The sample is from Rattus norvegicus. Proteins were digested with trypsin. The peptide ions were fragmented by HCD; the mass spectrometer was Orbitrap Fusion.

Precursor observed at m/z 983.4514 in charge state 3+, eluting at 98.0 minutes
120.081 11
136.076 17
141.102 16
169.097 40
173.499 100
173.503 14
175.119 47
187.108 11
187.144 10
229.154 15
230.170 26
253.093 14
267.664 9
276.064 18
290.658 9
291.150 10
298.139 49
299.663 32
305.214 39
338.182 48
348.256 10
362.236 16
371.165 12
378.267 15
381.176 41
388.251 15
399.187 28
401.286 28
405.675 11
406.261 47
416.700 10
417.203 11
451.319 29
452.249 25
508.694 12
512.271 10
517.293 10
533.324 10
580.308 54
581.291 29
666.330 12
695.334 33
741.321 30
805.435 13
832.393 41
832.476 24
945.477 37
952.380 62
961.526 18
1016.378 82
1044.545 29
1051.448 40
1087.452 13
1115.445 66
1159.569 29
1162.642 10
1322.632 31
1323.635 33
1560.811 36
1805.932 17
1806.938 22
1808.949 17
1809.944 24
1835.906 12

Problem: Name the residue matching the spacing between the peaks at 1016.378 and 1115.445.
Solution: The residue matching the gap of 99.067 is valine (V), residue mass 99.068.

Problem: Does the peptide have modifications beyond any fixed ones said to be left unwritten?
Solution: Yes, a TMTpro tag on the N-terminus, oxidation on M1, carbamidomethylation on C3 and carbamidomethylation on C4.

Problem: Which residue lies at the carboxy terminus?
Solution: The residue is arginine (R).

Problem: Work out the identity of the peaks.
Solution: y1 +R (175.119) | y2 +Y (338.182) | y4 +IE (580.308) | y4++ (290.658) | y5 +D (695.334) | y6 +H (832.393) | y6++ (416.700) | y7 +L (945.477) | y8 +V (1044.545) | y9 +D (1159.569) | y10 +Y (1322.632) | b1 +[+304.2071]-M[+15.9949] (452.249) | b2 +E (581.291) | b3 +C[+57.0215] (741.321) | b5 +C[+57.0215]D (1016.378) | b6 +V (1115.445) | b2-CH4SO (517.293) | b5-CH4SO (952.380) | b6-CH4SO (1051.448) | a6 (1087.452) | internal-PAE (298.139) | internal-PAET (399.187) | internal-PAETL (512.271) | immonium Y (136.076) | tag ion (305.214) | y6++ isotope (417.203) | y10 isotope (1323.635)

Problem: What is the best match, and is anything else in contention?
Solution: {"[+304.2071]-M[+15.9949]EC[+57.0215]C[+57.0215]DVPAETLYDVLHDIEYR": "99%"}

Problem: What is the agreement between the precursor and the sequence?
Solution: The theoretical value, m/z 983.4527, yields a relative error of -1.3 ppm.

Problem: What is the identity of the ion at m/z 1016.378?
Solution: Ion: b5. m/z: 1016.378. Corresponds to the first 5 residues (MECCD), charge 1+.